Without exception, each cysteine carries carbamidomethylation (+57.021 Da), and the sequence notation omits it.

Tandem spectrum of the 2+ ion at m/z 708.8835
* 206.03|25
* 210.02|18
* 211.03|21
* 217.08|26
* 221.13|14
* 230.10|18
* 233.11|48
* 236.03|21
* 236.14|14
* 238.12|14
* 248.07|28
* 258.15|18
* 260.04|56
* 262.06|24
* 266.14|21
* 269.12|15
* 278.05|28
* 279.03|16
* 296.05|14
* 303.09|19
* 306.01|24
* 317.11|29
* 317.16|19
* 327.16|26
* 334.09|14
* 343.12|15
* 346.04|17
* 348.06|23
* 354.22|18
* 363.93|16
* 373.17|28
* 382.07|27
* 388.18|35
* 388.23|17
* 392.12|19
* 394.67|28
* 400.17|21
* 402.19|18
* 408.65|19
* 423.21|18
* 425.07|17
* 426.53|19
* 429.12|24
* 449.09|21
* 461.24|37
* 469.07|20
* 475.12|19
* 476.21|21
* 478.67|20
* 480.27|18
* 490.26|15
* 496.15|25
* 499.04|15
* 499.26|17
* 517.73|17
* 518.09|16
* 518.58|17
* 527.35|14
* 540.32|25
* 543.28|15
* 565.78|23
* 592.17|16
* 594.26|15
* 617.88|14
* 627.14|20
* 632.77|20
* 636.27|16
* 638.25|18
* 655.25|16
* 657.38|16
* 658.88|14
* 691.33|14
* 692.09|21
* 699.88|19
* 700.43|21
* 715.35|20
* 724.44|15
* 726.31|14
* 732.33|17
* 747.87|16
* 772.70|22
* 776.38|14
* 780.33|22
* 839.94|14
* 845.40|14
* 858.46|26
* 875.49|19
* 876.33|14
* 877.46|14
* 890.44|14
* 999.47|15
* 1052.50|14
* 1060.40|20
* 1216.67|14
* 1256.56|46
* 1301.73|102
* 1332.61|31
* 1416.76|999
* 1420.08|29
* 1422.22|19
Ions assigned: y4 (527.35); y11 (1301.73); b3 (317.11); b5 (543.28); b8 (890.44); y3-NH3 (354.22); prec-H2O^2 (699.88)
Plausible peptides:
* DSNLLFAERPVR: 90%
Elemental formula: C62H101N19O19; Calculated monoisotopic mass: 1415.7521 Da; Mass error: +0.2 ppm; Intensity explained: 7%; Cleavages seen: 4 of 11; Precursor neutral mass: 1415.752 Da

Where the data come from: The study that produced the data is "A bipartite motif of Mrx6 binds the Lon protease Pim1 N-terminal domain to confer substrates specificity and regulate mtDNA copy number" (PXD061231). The specimen is from Saccharomyces cerevisiae. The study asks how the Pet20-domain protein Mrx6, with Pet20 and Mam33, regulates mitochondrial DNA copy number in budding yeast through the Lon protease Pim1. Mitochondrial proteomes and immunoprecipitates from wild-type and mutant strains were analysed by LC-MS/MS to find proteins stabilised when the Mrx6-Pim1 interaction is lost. The sample: material: mitochondria. Proteins were cut into peptides with trypsin. Tandem mass spectra were obtained on impact II. Peaks come from MaxQuant's processed lists, in which most multiply charged fragments are given as 1+.